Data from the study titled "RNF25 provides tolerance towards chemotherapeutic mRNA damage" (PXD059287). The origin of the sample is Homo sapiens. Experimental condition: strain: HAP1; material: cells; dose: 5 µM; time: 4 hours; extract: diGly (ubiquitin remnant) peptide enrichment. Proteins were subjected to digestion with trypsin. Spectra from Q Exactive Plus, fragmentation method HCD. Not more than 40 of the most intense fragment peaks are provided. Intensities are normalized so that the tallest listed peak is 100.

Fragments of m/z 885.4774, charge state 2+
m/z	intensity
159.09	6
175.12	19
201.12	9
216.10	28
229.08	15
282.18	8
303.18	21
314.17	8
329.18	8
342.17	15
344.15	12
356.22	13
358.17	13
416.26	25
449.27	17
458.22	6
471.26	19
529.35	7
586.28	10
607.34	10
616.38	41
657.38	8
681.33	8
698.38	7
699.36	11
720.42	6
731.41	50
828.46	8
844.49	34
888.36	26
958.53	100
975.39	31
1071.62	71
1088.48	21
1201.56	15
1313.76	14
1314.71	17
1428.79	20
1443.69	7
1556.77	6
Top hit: [Acetyl]-ADLDK[GG]LNIDSIIQR (confidence 99%)
Chemical formula: C75H128N22O27; Precursor mass error: +4.7 ppm; Explained intensity: 66%; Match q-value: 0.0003; From protein: Serine/threonine-protein phosphatase PP1-gamma catalytic subunit (PPP1CC, P36873); Protein positions: 2-15; Protein's organism: Homo sapiens; Observed mass: 1768.940 Da; Order taken from the database: A1-D2
Fragment ions: 175.12 is y1; 303.18 is y2; 416.26 is y3; 529.35 is y4; 616.38 is y5; 731.41 is y6; 844.49 is y7; 958.53 is y8; 1071.62 is y9; 1313.76 is y10; 657.38 is y10²⁺; 1428.79 is y11; 229.08 is b2; 342.17 is b3; 471.26 is y8-NH3²⁺; 314.17 is a3; 201.12 is int(SI); 344.15 is int(DLD); 358.17 is int(DK[GG]); 586.28 is int(DLDK[GG])